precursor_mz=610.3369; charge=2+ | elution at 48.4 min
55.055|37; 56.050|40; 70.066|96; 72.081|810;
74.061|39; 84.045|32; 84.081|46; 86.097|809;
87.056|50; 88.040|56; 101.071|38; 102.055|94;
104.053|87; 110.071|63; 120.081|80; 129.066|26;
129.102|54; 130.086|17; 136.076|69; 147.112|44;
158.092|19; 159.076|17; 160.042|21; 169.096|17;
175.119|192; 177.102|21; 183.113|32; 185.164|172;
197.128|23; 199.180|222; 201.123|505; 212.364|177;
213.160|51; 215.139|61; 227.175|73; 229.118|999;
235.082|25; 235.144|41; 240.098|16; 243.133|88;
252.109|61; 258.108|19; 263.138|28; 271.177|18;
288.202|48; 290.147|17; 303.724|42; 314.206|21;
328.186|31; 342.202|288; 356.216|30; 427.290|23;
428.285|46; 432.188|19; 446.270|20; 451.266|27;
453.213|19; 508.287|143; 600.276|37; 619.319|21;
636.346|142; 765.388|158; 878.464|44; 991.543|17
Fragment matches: 72.081 [imm V], 84.045 [imm E-H2O], 86.097 [imm L/I], 101.071 [imm Q], 102.055 [imm E], 136.076 [imm Y], 158.092 [y1-NH3], 175.119 [y1], 199.180 [int. LI-CO], 201.123 [a2], 215.139 [int. EL-CO], 227.175 [int. LI], 229.118 [b2], 240.098 [int. EQ-H2O], 243.133 [int. EL], 258.108 [int. EQ], 271.177 [y2-NH3], 288.202 [y2], 314.206 [a3], 342.202 [b3], 356.216 [int. ELI], 451.266 [y3], 508.287 [y4], 619.319 [y5-NH3], 636.346 [y5], 765.388 [y6], 878.464 [y7]
Plausible peptides:
1. VELIEQGYLR, probability 99%
Monoisotopic mass: 1218.6608 Da
Precursor error: -1.3 ppm
Explained intensity: 75%
Cleavages seen: 8 of 9
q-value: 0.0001
Source protein: Rqc2 homolog RqcH (rqcH, A0ABN9YR85)
Species: Fructobacillus tropaeoli
Neutral mass: 1218.659 Da
Residues whose order the peaks leave open: V1-E2

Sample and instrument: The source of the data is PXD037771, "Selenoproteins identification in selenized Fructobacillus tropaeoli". Species sampled: Fructobacillus tropaeoli. Protease for the digest: trypsin. The fragmentation method was HCD, and the measurements were made on Q Exactive HF.